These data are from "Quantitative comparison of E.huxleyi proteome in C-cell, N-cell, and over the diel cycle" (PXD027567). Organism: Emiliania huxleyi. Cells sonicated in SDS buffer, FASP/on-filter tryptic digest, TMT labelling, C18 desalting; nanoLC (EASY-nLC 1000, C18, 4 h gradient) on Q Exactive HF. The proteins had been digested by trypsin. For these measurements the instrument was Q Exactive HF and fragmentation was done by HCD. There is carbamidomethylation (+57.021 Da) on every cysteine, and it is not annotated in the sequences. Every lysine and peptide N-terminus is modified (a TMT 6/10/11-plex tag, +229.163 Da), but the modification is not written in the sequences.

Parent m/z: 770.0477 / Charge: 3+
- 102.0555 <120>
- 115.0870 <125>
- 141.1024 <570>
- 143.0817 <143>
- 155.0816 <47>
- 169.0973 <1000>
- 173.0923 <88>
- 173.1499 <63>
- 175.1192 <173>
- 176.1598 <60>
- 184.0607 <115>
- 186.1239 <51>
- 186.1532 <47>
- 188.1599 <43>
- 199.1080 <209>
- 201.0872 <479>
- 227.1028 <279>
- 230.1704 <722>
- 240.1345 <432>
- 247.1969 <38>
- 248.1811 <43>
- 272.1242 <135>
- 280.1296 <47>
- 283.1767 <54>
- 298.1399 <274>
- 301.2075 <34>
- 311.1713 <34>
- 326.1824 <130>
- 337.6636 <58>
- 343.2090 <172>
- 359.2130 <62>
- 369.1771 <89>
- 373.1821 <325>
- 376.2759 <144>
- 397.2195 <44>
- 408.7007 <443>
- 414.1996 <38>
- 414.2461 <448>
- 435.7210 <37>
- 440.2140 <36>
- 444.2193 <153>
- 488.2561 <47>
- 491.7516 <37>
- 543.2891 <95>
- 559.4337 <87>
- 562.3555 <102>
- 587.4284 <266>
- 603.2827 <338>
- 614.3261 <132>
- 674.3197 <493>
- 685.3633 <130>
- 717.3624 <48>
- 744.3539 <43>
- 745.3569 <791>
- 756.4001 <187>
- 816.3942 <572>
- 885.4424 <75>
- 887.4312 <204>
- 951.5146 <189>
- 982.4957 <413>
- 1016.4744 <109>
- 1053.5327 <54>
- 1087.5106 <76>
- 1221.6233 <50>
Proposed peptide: EEDAAAAEAPAAPEAAAEAPAR, 99%
Elemental formula: C94[13C]4H155N26[15N]O37
Share of listed intensity explained: 56%
Bonds covered: 19 of 21
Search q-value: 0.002
Taxon: Emiliania huxleyi
Peptide ends: one end was not made by the enzyme
Marked peaks: 175.1192 y1 | 343.2090 y3 | 414.2461 y4 | 543.2891 y5 | 614.3261 y6 | 685.3633 y7 | 756.4001 y8 | 885.4424 y9 | 982.4957 y10 | 491.7516 y10²⁺ | 1053.5327 y11 | 1221.6233 y13 | 359.2130 b1 | 488.2561 b2 | 603.2827 b3 | 674.3197 b4 | 745.3569 b5 | 816.3942 b6 | 887.4312 b7 | 1016.4744 b8 | 1087.5106 b9 | 326.1824 y3-NH3 | 397.2195 y4-NH3 | 717.3624 a5 | 240.1345 internal APA | 272.1242 internal AAE | 280.1296 internal EAP-H2O | 298.1399 internal EAP | 311.1713 internal APAA | 369.1771 internal AEAP | 440.2140 internal PEAAA | 102.0555 immonium E | 230.1704 whole tag